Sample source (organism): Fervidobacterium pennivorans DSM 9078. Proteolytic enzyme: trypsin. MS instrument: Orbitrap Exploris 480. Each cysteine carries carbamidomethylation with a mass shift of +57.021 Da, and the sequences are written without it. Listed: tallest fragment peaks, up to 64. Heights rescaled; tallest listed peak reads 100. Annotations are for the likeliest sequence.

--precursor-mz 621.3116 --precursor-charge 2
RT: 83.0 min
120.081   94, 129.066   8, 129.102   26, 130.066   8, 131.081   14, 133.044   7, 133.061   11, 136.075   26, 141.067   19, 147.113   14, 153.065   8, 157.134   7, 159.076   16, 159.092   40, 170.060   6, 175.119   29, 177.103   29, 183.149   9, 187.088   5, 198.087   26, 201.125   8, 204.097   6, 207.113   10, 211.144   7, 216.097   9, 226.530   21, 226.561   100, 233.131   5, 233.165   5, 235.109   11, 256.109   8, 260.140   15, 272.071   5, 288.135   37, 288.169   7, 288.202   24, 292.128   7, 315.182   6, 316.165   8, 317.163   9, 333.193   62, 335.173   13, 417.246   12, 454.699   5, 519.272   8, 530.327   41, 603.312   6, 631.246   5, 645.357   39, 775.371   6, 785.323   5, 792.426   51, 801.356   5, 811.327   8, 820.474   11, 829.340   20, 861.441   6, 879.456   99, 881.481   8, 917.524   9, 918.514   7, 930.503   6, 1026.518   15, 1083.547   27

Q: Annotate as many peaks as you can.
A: y1 at 175.12; y2 at 288.20; y3 at 417.25; y4 at 530.33; y5 at 645.36; y6 at 792.43; y7 at 879.46; y8 at 1026.52; y9 at 1083.55; b2 at 159.08; b3 at 216.10; y7-H2O at 861.44; b2-H2O at 141.07; b3-H2O at 198.09; a2 at 131.08; internal-FS-CO at 207.11; internal-FS at 235.11; internal-GFS at 292.13; imm F at 120.08

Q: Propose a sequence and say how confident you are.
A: {"GTGFSFDIEIR": "99%"}